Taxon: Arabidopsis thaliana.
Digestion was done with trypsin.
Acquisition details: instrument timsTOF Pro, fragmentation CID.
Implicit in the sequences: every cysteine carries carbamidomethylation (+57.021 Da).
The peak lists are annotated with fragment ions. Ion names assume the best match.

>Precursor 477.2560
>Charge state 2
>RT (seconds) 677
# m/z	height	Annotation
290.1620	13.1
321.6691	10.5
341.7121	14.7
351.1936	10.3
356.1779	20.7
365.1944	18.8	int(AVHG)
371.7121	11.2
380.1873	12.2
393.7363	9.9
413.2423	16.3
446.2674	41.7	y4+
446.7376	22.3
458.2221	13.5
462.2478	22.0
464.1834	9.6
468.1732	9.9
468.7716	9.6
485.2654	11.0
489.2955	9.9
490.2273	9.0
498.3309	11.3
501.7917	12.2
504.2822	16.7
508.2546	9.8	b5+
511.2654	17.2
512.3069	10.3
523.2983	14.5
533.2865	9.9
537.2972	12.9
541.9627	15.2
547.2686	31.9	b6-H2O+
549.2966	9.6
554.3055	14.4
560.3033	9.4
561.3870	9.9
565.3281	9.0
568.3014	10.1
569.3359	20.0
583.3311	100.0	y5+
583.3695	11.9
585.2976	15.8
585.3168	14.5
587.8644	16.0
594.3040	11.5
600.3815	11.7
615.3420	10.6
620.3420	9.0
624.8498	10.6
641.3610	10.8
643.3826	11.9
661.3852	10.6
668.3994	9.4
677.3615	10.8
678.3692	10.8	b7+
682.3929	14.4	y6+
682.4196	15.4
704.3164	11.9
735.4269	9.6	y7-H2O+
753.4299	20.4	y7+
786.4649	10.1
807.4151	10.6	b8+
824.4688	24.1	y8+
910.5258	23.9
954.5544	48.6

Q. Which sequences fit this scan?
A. EAAVHGLEK
Certainty: 99%

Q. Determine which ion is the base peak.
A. Identity of m/z 583.3311: y5+ - the last 5 residues (HGLEK), charge 1+.

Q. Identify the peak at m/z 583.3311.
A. Peak m/z 583.3311 -> y5+: the last 5 residues (HGLEK), charge 1+.